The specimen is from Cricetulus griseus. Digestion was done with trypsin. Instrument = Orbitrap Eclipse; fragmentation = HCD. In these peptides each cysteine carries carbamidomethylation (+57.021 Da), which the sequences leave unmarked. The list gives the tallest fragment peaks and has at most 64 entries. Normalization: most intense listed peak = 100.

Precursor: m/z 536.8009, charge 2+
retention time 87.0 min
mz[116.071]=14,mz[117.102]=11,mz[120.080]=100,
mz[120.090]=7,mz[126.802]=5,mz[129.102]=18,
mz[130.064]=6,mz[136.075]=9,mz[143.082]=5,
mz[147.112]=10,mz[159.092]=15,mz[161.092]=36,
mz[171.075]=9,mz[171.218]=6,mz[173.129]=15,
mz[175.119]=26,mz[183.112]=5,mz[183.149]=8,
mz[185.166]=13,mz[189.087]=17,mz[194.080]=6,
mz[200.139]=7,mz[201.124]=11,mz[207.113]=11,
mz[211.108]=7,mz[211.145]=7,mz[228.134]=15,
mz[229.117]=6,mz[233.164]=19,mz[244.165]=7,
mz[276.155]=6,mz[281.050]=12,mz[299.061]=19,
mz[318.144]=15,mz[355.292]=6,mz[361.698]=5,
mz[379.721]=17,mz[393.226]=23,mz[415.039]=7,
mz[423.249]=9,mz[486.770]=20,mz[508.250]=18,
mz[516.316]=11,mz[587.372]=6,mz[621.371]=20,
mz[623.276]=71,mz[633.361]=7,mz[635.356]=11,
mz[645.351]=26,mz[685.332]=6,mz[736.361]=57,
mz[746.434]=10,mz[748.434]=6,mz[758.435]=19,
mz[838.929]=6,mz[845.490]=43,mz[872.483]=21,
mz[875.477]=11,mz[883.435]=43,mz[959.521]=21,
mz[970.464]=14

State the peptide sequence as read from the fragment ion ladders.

For precursor m/z 536.8009 and charge 2+: neutral mass 1071.587 Da.

The y series goes from the C-terminus, and its starting value is water plus a proton (19.018):
y1 175.119: +156.101 = R
y 516.316: +341.197 = an unassigned stretch
y 645.351: +129.035 = E
y 758.435: +113.084 = L/I
y 872.483: +114.048 = N
y 959.521: +87.038 = S
Delta mass, final y ion to intact peptide (MH+): 113.07 = L/I

That gives LSNLE[341.197 Da]R; these steps do not settle the rest. Any L could be I.

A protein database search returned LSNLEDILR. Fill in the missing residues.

The gap of 341.197 is DIL, calculated 341.195.
The whole peptide comes to 1071.592 Da, against 1071.587 measured.

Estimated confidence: 99%
Labelled peaks:
| m/z | ion |
|---|---|
| 645.351 | y5+ |
| 175.119 | y1+ |
| 872.483 | y7+ |
| 959.521 | y8+ |
| 758.435 | y6+ |
| 379.721 | y6++ |
| 173.129 | a2+ |
| 516.316 | y4+ |
| 201.124 | b2+ |
| 183.112 | b2-H2O+ |
Probably mixed in: TSFLDDAFR (2+, m/z 536.26): b2+ 189.087, y3+ 393.226, y4+ 508.250, y5+ 623.276, y6+ 736.361, y7+ 883.435, y8+ 970.464